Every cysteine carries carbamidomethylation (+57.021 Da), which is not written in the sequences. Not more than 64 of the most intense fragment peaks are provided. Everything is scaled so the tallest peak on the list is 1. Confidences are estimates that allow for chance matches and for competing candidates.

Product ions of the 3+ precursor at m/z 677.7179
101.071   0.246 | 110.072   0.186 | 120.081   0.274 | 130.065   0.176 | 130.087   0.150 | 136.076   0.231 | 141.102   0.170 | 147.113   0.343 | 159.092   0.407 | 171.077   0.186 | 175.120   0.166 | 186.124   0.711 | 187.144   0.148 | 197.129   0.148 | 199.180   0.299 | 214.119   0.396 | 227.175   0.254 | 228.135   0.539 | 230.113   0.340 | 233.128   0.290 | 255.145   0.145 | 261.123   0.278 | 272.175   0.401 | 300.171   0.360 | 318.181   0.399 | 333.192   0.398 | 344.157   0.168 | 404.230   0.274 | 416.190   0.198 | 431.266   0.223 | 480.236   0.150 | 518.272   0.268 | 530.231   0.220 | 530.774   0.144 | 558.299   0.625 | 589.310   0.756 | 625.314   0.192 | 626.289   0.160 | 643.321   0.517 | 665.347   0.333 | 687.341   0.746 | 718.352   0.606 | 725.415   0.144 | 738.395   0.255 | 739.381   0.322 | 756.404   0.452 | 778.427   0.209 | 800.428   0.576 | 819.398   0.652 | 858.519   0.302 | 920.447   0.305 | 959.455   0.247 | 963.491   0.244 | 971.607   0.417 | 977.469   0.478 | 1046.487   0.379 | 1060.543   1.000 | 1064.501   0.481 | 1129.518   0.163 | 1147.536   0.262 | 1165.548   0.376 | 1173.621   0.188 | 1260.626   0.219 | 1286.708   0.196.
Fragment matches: y1 (175.120); y2 (272.175); y5 (558.299); y6 (687.341); y7 (800.428); y8 (963.491); y9 (1060.543); y9^2+ (530.774); y10 (1173.621); y11 (1286.708); b2 (214.119); b8 (858.519); b9 (971.607); y2-17 (255.145); a2 (186.124); imm Q (101.071); imm H (110.072); imm Y (136.076)
Best hit: NVAPIHLILPYLESAQPR (prob. 99%)
Modified residues: none
Mass error: +0.3 ppm
Bond coverage: 10 of 17
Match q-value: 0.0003
From protein: Clathrin heavy chain (Tb10.70.0830, Q38B01)
Species: Trypanosoma brucei
Order not shown by the fragments: N1-V2, A3-L7, S14-Q16

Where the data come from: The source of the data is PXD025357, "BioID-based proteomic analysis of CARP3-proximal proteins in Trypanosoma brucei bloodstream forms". Organism of origin: Trypanosoma brucei. Experimental condition: material: cells; time: bloodstream form. For digestion, trypsin was used. The instrument was Q Exactive. Processing: isotope clusters collapsed and converted to charge 1; other peaks left as measured.